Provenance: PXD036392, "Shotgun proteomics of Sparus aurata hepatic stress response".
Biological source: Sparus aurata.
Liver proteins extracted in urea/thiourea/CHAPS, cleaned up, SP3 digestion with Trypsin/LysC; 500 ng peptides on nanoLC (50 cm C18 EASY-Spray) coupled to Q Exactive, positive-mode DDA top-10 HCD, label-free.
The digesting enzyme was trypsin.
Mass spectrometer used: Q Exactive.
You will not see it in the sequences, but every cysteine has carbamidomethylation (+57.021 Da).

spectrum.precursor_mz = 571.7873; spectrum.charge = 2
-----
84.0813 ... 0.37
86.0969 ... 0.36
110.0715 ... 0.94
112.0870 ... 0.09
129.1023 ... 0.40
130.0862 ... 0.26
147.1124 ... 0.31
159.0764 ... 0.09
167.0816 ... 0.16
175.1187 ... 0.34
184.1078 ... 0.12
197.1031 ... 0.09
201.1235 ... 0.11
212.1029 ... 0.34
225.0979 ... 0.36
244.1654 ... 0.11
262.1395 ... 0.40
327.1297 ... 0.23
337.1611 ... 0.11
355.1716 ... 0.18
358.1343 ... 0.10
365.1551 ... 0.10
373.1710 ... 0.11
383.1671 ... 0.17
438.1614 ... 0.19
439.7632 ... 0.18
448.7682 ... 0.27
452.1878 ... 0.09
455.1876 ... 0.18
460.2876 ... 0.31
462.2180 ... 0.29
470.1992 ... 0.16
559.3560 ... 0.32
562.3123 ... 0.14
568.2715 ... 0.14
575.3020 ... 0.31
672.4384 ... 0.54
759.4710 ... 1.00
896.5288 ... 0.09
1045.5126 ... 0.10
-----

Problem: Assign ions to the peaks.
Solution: 147.11 -> y1 +K, 262.14 -> y2 +D, 462.22 -> y4 +AE, 575.30 -> y5 +L, 1045.51 -> y9, 212.10 -> b2 +PN, 327.13 -> b3 +D, 455.19 -> b4 +Q, 568.27 -> b5 +I, 129.10 -> y1-H2O, 130.09 -> y1-NH3, 373.17 -> y3-H2O, 438.16 -> b4-NH3, 184.11 -> a2, 358.13 -> int. NDQ, 84.08 -> imm(K-NH3), 86.10 -> imm(L/I)

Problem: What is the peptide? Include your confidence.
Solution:
  PNDQILAEDK	0.99

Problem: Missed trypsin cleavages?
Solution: No missed sites.